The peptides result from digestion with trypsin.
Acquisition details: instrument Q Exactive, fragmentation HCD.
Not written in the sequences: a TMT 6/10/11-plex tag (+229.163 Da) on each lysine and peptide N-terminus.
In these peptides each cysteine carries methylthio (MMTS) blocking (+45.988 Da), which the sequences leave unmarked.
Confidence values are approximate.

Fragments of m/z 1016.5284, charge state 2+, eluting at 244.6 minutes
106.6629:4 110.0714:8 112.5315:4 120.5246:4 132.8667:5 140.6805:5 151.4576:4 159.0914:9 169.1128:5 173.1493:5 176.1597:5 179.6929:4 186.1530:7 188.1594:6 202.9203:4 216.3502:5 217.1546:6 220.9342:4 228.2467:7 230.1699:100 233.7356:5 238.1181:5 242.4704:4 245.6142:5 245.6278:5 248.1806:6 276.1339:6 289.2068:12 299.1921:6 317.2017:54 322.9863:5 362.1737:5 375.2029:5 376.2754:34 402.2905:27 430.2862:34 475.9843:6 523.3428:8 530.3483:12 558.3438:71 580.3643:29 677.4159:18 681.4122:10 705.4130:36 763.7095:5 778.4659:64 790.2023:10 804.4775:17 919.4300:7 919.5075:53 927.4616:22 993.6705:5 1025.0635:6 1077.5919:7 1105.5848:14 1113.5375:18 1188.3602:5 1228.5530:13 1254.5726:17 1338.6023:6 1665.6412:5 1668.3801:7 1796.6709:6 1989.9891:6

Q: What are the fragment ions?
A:
376.2754 y1 +K
523.3428 y2 +F
580.3643 y3 +G
681.4122 y4 +T
778.4659 y5 +P
927.4616 y6 +C
1113.5375 y7 +W
317.2017 b1 +S
430.2862 b2 +I
558.3438 b3 +Q
705.4130 b4 +F
804.4775 b5 +V
919.5075 b6 +D
1105.5848 b7 +W
1254.5726 b8 +C
289.2068 a1
402.2905 a2
530.3483 a3
677.4159 a4
1077.5919 a7
276.1339 int(QF)
375.2029 int(QFV)
159.0914 immonium W
230.1699 intact tag

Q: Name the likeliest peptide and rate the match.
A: SIQFVDWCPTGFK
Confidence: 99%